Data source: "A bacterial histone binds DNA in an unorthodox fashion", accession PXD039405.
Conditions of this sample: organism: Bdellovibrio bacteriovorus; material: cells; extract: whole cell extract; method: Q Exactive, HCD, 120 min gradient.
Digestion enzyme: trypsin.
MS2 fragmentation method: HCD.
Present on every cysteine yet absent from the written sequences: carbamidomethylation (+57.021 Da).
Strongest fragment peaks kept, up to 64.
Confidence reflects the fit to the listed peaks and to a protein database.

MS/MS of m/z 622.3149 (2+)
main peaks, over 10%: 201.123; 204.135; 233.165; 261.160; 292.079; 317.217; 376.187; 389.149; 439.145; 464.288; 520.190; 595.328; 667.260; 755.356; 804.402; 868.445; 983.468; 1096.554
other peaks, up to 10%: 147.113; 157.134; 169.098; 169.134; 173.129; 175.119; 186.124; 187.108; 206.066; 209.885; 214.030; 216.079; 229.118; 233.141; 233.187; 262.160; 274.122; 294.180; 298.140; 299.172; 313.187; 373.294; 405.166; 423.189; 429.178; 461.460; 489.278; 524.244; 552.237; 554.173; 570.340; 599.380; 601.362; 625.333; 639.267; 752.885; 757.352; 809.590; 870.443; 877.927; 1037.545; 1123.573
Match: FLDICMFLGK
How sure: 99%
PTMs: only the fixed ones
Theoretical neutral mass: 1242.6141 Da
Precursor error: +0.9 ppm
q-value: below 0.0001
Residues the ladder does not order: none
Fragment assignments: 147.11: y1, 186.12: y2-H2O, 187.11: y2-NH3, 201.12: internal LD-CO, 204.14: y2, 229.12: internal LD, 233.17: a2, 261.16: b2, 274.12: internal IC, 292.08: internal CM, 317.22: y3, 376.19: b3, 389.15: internal DIC, 405.17: internal ICM, 439.15: internal CMF, 464.29: y4, 489.28: b4, 520.19: internal DICM, 595.33: y5, 755.36: y6, 868.45: y7, 983.47: y8, 1096.55: y9